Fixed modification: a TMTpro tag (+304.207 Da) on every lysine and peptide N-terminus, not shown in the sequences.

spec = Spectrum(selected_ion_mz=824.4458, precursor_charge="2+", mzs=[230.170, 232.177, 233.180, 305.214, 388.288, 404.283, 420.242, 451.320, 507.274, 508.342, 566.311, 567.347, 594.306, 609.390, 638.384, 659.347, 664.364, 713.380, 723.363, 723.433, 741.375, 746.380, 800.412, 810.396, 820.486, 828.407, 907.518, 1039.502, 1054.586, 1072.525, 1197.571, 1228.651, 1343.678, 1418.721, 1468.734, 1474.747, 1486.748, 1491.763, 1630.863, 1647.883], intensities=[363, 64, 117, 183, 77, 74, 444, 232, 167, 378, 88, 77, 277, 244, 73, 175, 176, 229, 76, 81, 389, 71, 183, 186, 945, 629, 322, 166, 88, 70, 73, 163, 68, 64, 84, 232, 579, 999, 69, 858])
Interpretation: DSSFSPNTGK
Conf.: 99%
Mods: only the fixed ones
Theoretical neutral mass: 1646.8761 Da
Error: +0.6 ppm
Matched intensity: 65%
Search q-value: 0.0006
Organism: Homo sapiens
Termini: one end was not made by the enzyme
Order not shown by the fragments: none
Peak assignments: 451.320 (y1); 508.342 (y2); 609.390 (y3); 723.433 (y4); 820.486 (y5); 907.518 (y6); 1054.586 (y7); 1228.651 (y9); 420.242 (b1); 507.274 (b2); 594.306 (b3); 741.375 (b4); 828.407 (b5); 1039.502 (b7); 1197.571 (b9); 723.363 (b4-H2O); 810.396 (b5-H2O); 566.311 (a3); 713.380 (a4); 800.412 (a5); 1647.883 (precursor); 305.214 (tag ion)

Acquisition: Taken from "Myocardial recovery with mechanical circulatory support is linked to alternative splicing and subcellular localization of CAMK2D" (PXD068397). The sample under study is from Homo sapiens. Digestion of the proteins employed trypsin. Measurements were performed with Q Exactive HF-X as the instrument. The peak lists were processed by MaxQuant, which moves fragments of known charge to their 1+ m/z.